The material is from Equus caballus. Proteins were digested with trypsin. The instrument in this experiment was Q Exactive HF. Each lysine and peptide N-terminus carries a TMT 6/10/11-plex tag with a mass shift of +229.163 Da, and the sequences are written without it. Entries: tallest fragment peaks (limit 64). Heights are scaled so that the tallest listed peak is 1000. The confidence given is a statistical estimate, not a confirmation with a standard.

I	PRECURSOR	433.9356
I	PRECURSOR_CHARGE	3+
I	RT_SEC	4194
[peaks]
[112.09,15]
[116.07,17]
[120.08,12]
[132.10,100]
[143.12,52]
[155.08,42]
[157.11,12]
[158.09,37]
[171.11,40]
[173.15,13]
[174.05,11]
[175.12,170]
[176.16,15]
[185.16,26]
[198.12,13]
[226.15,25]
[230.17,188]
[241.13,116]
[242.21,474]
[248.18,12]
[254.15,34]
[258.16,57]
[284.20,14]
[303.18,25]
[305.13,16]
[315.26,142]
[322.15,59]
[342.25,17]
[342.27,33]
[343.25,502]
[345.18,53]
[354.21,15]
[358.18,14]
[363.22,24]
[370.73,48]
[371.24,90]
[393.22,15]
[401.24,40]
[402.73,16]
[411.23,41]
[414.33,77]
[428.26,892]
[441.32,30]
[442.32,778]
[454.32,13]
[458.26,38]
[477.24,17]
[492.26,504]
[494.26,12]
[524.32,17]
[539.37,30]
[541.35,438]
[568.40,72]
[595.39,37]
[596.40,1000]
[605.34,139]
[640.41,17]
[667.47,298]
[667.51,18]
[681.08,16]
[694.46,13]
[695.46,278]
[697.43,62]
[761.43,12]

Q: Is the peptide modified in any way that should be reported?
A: Yes: oxidation on M9.

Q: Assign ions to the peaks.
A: 112.09 -> immonium R-NH3; 143.12 -> internal IG-CO; 155.08 -> internal PG; 157.11 -> y1-H2O; 158.09 -> y1-NH3; 171.11 -> internal IG; 175.12 -> y1; 230.17 -> whole tag; 254.15 -> internal VPG; 258.16 -> y2-CH4SO; 284.20 -> internal IGL; 303.18 -> y5²⁺; 305.13 -> y2-NH3; 315.26 -> a1; 322.15 -> y2; 343.25 -> b1; 371.24 -> y3-CH4SO; 414.33 -> a2; 428.26 -> precursor-NH3³⁺; 442.32 -> b2; 492.26 -> y4; 539.37 -> b3; 541.35 -> y5-CH4SO; 568.40 -> a4; 596.40 -> b4; 605.34 -> y5; 640.41 -> y6-CH4SO; 667.47 -> a5; 695.46 -> b5; 697.43 -> y7-CH4SO; 761.43 -> y7

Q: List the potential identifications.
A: IVPGVIGLM[+15.9949]R
Probability correct: 99%

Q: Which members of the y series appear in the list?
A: y1, y2, y4, y5 and y7.

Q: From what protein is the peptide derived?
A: Titin (TTN, A0A5F5PKC5), residues 12148 to 12157.

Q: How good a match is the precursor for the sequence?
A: Compared with the calculated m/z (433.9388), the error amounts to -7.5 ppm.

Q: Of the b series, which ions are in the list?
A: b1, b2, b3, b4 and b5.